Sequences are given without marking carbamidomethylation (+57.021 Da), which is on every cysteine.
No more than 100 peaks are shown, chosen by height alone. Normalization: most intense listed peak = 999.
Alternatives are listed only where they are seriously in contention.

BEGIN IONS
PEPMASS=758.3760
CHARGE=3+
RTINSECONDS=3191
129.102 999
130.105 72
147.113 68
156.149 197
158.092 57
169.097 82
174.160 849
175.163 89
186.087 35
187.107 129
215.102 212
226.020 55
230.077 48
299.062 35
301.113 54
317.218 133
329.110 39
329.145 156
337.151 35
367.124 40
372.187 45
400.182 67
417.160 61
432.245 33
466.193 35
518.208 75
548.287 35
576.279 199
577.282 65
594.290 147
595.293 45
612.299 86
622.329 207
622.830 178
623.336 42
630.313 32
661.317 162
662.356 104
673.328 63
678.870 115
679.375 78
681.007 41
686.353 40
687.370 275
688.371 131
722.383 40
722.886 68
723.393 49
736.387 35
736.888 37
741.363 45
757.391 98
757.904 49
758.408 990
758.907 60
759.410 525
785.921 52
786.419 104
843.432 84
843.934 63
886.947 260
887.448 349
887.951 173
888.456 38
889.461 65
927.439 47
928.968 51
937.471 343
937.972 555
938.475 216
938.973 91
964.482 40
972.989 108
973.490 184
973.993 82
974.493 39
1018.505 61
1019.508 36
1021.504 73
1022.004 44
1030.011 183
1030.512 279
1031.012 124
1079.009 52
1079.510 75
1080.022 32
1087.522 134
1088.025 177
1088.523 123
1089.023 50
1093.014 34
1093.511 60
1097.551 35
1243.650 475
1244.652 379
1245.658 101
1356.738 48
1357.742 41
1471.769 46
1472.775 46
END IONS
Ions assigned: [(129.102, "y1-H2O"), (130.105, "y1-H2O M+1"), (147.113, "y1"), (187.107, "a2"), (215.102, "b2"), (301.113, "internal DNA"), (317.218, "y3"), (329.145, "b3"), (372.187, "a4"), (400.182, "b4"), (417.160, "internal SDVD"), (432.245, "y4"), (622.329, "y11 2+"), (622.830, "y11 2+ M+1"), (623.336, "y11 2+ M+2"), (678.870, "y12 2+"), (679.375, "y12 2+ M+1"), (736.387, "y13 2+"), (736.888, "y13 2+ M+1"), (785.921, "y14 2+"), (843.432, "y15 2+"), (843.934, "y15 2+ M+1"), (886.947, "y16 2+"), (887.448, "y16 2+ M+1"), (887.951, "y16 2+ M+2"), (888.456, "y16 2+ M+3"), (889.461, "y8"), (937.471, "y17 2+"), (937.972, "y17 2+ M+1"), (938.475, "y17 2+ M+2"), (938.973, "y17 2+ M+3"), (964.482, "y18-NH3 2+"), (972.989, "y18 2+"), (973.490, "y18 2+ M+1"), (973.993, "y18 2+ M+2"), (974.493, "y18 2+ M+3"), (1018.505, "y9"), (1019.508, "y9 M+1"), (1021.504, "y19-NH3 2+"), (1022.004, "y19-NH3 2+ M+1"), (1030.011, "y19 2+"), (1030.512, "y19 2+ M+1"), (1031.012, "y19 2+ M+2"), (1079.009, "y20-NH3 2+"), (1079.510, "y20-NH3 2+ M+1"), (1087.522, "y20 2+"), (1088.025, "y20 2+ M+1"), (1088.523, "y20 2+ M+2"), (1089.023, "y20 2+ M+3"), (1243.650, "y11"), (1244.652, "y11 M+1"), (1245.658, "y11 M+2"), (1356.738, "y12"), (1357.742, "y12 M+1"), (1471.769, "y13"), (1472.775, "y13 M+1")]
Putative peptide: VDNATSDVDIPKETENLDGLK
P(correct): 0.99
Modified residues: none
Theoretical neutral mass: 2272.1071 Da
Mass error: -0.4 ppm
Cleavages seen: 15 of 20
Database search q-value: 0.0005

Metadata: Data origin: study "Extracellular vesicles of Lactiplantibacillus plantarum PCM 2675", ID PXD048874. EVs from cells on MRS agar by differential centrifugation; 20 µg protein in SDS Tris buffer, sonicated, TCA precipitated, Trypsin/Lys-C digested; nanoLC (UltiMate 3000) with Q Exactive HF, data-dependent MS/MS. Experimental condition: organism: Lactiplantibacillus plantarum; strain: PCM 2675; material: extracellular vesicles; medium: MRS agar. Proteins were cut into peptides with trypsin. Data acquired on Q Exactive HF.